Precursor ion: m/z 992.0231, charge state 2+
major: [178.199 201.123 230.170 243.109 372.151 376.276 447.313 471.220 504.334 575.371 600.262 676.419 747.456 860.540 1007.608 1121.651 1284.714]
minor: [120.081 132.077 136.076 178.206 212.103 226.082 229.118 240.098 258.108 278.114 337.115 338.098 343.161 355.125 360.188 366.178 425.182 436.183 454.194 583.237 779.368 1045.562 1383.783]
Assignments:
120.081,F immonium
136.076,Y immonium
201.123,a2
229.118,b2
230.170,tag ion
240.098,internal QE-H2O
243.109,internal NQ
258.108,internal QE
278.114,internal YN
343.161,b3
372.151,internal NQE
376.276,y1
425.182,internal YNF
447.313,y2
454.194,b4-NH3
471.220,b4
504.334,y3
575.371,y4
583.237,b5-NH3
600.262,b5
676.419,y5
747.456,y6
860.540,y7
1007.608,y8
1121.651,y9
1284.714,y10
1383.783,y11
Leading candidate: DINQEVYNFLATAGAK[TMT6plex]
Chance of being right: 0.99
Explained intensity: 85% | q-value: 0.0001 | From protein: Aconitate hydratase, mitochondrial (Aco2, Q99KI0) | Species: Mus musculus | Measured neutral mass: 1982.032 Da | Residues the ladder does not order: D1-I2

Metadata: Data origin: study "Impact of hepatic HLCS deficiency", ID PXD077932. Sample species: Mus musculus. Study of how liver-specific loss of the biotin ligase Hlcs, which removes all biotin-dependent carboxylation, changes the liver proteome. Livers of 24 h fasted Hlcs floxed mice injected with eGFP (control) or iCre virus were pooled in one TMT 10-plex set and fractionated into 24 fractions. Proteolytic enzyme: trypsin. Fragment spectra were generated by HCD and measured on Orbitrap Fusion Lumos.